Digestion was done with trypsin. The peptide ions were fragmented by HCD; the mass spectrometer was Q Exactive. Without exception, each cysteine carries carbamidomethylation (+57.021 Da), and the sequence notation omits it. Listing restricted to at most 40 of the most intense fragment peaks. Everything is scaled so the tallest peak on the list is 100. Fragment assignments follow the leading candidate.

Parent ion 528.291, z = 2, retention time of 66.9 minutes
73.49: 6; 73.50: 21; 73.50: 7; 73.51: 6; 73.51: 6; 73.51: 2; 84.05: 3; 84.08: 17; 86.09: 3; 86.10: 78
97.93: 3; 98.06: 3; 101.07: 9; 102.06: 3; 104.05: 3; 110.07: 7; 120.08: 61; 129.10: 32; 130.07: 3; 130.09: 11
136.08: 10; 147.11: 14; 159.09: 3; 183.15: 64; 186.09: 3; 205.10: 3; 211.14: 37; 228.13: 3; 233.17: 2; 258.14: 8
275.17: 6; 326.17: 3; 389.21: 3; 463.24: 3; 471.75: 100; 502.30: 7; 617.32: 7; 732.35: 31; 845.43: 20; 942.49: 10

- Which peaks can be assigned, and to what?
  147.11 (y1 +K), 275.17 (y2 +Q), 389.21 (y3 +N), 502.30 (y4 +L), 617.32 (y5 +D), 732.35 (y6 +D), 845.43 (y7 +L), 942.49 (y8 +P), 471.75 (y8++), 211.14 (b2 +LP), 129.10 (y1-H2O), 130.09 (y1-NH3), 258.14 (y2-NH3), 183.15 (a2), 228.13 (int LN), 326.17 (int PLD), 84.05 (immonium Q-NH3), 84.08 (immonium K-NH3), 86.10 (immonium L/I), 101.07 (immonium Q)

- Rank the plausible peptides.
  1. LPLDDLNQK, 99%

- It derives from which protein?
  Peptidase S1 domain-containing protein (NEMVEDRAFT_v1g227960, A7RGS8), residues 152 to 160.

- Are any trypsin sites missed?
  There are none.